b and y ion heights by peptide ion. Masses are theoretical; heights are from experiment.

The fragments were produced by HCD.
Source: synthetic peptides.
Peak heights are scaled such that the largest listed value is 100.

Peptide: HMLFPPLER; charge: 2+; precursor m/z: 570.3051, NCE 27
175.119 7 y1
269.107 91 b2
304.162 1 y2
306.179 2 y5(2+)
313.660 1 b5(2+)
362.186 1 b6(2+)
379.713 2 y6(2+)
382.191 28 b3
417.246 1 y3
501.776 2 y8(2+)
514.298 3 y4
529.259 28 b4
611.351 69 y5
626.312 1 b5
758.420 44 y6
836.449 1 b7
871.504 100 y7
965.491 2 b8
1002.544 35 y8

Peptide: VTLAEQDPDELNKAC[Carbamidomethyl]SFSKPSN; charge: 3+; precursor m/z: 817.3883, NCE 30
133.061 3 y1
201.123 35 b2
220.093 12 y2
314.207 9 b3
317.146 100 y3
385.245 11 b4
445.241 14 y4
514.287 3 b5
532.273 11 y5
563.271 2 y10(2+)
620.293 4 y11(2+)
676.835 3 y12(2+)
679.341 7 y6
741.356 8 y13(2+)
757.373 3 b7
766.373 11 y7
798.870 3 y14(2+)
847.396 56 y15(2+)
904.910 10 y16(2+)
926.404 11 y8
959.946 4 b17(2+)
968.939 5 y17(2+)
969.452 6 b9
997.441 15 y9
1033.460 7 y18(2+)
1068.979 13 y19(2+)
1125.521 8 y20(2+)
1125.536 8 y10
1176.045 1 y21(2+)
1239.579 7 y11
1325.622 1 b12
1352.663 3 y12
1481.705 2 y13
1693.785 4 y15
1808.812 1 y16

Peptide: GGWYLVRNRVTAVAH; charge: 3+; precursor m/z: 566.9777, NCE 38
115.050 1 b2
156.077 100 y1
227.114 15 y2
301.130 12 b3
326.182 1 y3
397.219 1 y4
434.243 1 y8(2+)
464.193 3 b4
498.267 1 y5
512.294 1 y9(2+)
551.799 5 b9(2+)
561.828 1 y10(2+)
577.277 2 b5
601.333 1 b10(2+)
618.370 3 y11(2+)
651.857 6 b11(2+)
676.345 1 b6
687.375 20 b12(2+)
699.902 5 y12(2+)
736.910 28 b13(2+)
753.437 1 y7
772.428 18 b14(2+)
792.942 1 y13(2+)
832.446 1 b7
867.480 1 y8
946.489 1 b8
1373.744 1 b12

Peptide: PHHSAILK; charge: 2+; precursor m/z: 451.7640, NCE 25
147.113 42 y1
235.119 87 b2
260.197 15 y2
372.178 9 b3
378.711 9 b7(2+)
403.238 97 y7(2+)
530.247 8 b5
531.350 14 y5
643.331 25 b6
668.409 100 y6
756.415 23 b7
805.468 9 y7

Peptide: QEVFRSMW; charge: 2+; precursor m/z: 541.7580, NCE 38
205.097 44 y1
258.108 13 b2
336.138 5 y2
357.177 4 b3
374.193 14 b6(2+)
423.170 1 y3
439.713 37 b7(2+)
579.271 33 y4
660.346 2 b5
726.339 94 y5
747.378 3 b6
825.408 100 y6
878.419 4 b7
954.450 20 y7

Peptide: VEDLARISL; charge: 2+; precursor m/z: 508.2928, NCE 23
132.102 5 y1
219.134 11 y2
229.118 47 b2
332.218 2 y3
342.687 2 b6(2+)
344.145 17 b3
399.229 3 b7(2+)
442.745 8 b8(2+)
457.229 3 b4
458.759 2 y8(2+)
488.319 8 y4
528.266 1 b5
559.356 25 y5
672.440 15 y6
684.367 5 b6
787.467 100 y7
797.452 12 b7
884.484 7 b8
916.510 24 y8

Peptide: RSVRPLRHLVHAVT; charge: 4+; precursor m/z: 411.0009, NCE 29
110.071 6 immonium H
120.066 9 y1
219.134 3 y2
250.159 3 b4(2+)
289.187 1 b7(3+)
334.874 1 b8(3+)
372.568 2 b9(3+)
405.591 9 b10(3+)
433.278 1 b7(2+)
451.278 100 b11(3+)
466.621 1 y12(3+)
474.957 79 b12(3+)
499.310 2 b4
501.807 1 b8(2+)
507.979 8 b13(3+)
558.349 1 b9(2+)
607.883 4 b10(2+)
676.413 2 b11(2+)
711.931 1 b12(2+)

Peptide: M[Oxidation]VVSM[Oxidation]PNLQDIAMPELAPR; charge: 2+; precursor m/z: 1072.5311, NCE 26
247.111 23 b2
272.172 21 y2
343.209 20 y3
346.180 37 b3
682.388 77 y6
782.911 27 y14(2+)
884.466 23 y8
997.550 13 y9
1112.577 16 y10
1240.635 13 y11
1331.633 12 b12
1353.719 16 y12
1564.815 100 y14
1798.883 13 y16